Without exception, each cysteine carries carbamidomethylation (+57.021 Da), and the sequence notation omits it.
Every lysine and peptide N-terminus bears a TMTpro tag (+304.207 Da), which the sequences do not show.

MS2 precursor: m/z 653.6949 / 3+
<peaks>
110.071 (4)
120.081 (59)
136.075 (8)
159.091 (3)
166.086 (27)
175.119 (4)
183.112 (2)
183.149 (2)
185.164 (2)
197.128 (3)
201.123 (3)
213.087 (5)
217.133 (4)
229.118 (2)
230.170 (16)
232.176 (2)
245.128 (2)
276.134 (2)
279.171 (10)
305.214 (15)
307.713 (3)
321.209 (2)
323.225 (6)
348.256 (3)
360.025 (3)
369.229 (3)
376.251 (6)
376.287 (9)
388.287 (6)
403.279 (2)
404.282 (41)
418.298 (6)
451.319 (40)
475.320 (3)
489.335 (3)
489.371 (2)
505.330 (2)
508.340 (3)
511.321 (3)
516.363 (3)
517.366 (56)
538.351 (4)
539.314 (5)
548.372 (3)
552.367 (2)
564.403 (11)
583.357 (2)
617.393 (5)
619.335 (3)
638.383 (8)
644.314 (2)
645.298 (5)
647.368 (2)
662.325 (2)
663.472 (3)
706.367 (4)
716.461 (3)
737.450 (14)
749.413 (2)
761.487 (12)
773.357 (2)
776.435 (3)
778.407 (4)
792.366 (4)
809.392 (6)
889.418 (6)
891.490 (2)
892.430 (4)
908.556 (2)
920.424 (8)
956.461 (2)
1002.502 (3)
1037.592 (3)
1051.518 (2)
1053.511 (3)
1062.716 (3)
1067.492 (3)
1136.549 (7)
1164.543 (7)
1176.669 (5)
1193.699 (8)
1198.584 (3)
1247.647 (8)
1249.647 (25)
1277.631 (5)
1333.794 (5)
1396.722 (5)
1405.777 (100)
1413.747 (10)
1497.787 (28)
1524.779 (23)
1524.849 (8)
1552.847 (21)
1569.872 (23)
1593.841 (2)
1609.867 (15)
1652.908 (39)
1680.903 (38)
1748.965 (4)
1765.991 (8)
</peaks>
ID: VLPFFERPDFQLF - high
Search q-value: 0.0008
Protein: ERO1-like protein alpha (Ero1a, Q8R180)
Residues: 314-326
Organism: Mus musculus
Specificity: one end was not made by the enzyme
Fragment ions: 166.09 [y1 +F], 279.17 [y2 +L], 1051.52 [y8], 1198.58 [y9 +F], 778.41 [y12(2+) +LPF], 404.28 [b1 +V], 517.37 [b2 +L], 761.49 [b4 +PF], 908.56 [b5 +F], 1037.59 [b6 +E], 1193.70 [b7 +R], 1405.78 [b9 +PD], 1552.85 [b10 +F], 1680.90 [b11 +Q], 1176.67 [b7-NH3], 376.29 [a1], 489.37 [a2], 1524.85 [a10], 1652.91 [a11], 213.09 [PD internal], 217.13 [PF-CO internal], 245.13 [PF internal], 276.13 [FQ internal], 120.08 [immonium F], 305.21 [whole tag]

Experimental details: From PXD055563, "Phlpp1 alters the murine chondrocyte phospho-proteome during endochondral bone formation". This sample is of Mus musculus origin. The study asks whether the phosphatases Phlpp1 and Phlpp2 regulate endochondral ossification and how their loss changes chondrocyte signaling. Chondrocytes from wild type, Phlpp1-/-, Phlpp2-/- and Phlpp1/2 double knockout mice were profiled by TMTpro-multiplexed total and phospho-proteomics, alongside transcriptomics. Enzymatic digestion was performed using trypsin. Instrument for these spectra: Orbitrap Fusion Lumos.